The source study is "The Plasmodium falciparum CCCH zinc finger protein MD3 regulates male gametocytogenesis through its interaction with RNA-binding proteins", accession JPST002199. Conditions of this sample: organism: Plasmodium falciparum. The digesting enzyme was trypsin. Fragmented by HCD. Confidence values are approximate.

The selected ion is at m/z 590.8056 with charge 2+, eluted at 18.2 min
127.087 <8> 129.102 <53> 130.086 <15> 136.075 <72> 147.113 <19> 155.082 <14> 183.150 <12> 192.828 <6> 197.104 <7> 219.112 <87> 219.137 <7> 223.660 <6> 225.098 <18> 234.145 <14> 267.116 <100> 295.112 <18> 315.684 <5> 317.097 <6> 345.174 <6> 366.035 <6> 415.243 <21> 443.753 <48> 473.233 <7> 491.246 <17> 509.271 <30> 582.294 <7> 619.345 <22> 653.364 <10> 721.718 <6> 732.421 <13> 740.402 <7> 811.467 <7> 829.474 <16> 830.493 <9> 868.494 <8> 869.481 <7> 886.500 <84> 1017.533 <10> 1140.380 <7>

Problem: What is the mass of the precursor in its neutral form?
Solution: From (m/z − 1.00728) × 2 we get 1179.597 Da.

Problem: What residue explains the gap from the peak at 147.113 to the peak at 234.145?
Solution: The interval measures 87.032 and matches serine (S), residue mass 87.032.

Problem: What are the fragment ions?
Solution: 127.087 = internal-GP-CO; 129.102 = y1-H2O; 130.086 = y1-NH3; 136.075 = imm. Y; 147.113 = y1; 155.082 = internal-GP; 234.145 = y2; 267.116 = a2; 295.112 = b2; 345.174 = y3-NH3; 415.243 = y7 2+; 443.753 = y8 2+; 473.233 = y4-H2O; 491.246 = y4; 509.271 = y9 2+; 582.294 = parent-NH3 2+; 619.345 = y5; 732.421 = y6; 811.467 = y7-H2O; 829.474 = y7; 868.494 = y8-H2O; 869.481 = y8-NH3; 886.500 = y8; 1017.533 = y9

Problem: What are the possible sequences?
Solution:
1. YMGPLKEQSK: near certain, 99%

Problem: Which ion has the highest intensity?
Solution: The ion a2 accounts for m/z 267.116: the first 2 residues (YM), charge 1+, minus CO.

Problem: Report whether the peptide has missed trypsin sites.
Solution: missed=1; after K6.

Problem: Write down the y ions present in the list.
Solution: y1, y2, y4, y5, y6, y7, y8 and y9.